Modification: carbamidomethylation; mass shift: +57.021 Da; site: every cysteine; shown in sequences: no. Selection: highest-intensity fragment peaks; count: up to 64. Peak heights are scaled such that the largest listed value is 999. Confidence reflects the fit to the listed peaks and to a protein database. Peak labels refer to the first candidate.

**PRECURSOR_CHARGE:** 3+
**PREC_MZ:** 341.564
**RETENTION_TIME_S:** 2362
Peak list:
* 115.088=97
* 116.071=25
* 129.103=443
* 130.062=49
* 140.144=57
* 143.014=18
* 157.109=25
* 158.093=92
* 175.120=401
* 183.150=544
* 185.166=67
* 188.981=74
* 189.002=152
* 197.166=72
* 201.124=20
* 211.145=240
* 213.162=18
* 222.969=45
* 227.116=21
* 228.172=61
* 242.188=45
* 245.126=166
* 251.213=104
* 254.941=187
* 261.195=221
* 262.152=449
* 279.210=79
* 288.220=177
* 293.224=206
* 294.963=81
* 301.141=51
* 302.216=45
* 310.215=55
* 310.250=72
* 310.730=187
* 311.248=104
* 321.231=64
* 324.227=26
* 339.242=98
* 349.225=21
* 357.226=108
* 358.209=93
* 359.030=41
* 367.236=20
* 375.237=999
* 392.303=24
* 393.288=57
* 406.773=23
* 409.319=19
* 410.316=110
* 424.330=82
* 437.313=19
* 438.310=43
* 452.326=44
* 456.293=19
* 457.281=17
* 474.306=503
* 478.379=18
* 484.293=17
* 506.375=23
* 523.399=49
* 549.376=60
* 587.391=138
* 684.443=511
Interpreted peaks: {"y1-H2O": 157.11, "y1-NH3": 158.09, "y1": 175.12, "a2": 183.15, "internal LV-CO": 185.17, "internal LS": 201.12, "b2": 211.15, "internal LV": 213.16, "internal LK": 242.19, "y2-NH3": 245.13, "y2": 262.15, "internal PLV": 310.22, "a3": 311.25, "b3-H2O": 321.23, "b3": 339.24, "y3-H2O": 357.23, "y3-NH3": 358.21, "y3": 375.24, "y7++": 406.77, "internal KPLV": 438.31, "internal LKPL": 452.33, "y4-H2O": 456.29, "y4-NH3": 457.28, "y4": 474.31, "b5": 549.38, "y5": 587.39, "y6": 684.44}
Proposed peptides:
1) PLKPLVLSR | 99%
Modifications: none
Bond coverage: 7 of 8
From protein: Dynein regulatory complex protein 10 (IQCD, Q96DY2)
Residues: 33-41
Taxon: Homo sapiens
Precursor neutral mass: 1021.670 Da

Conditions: The sample originates from Homo sapiens. Fragment ions were generated by HCD.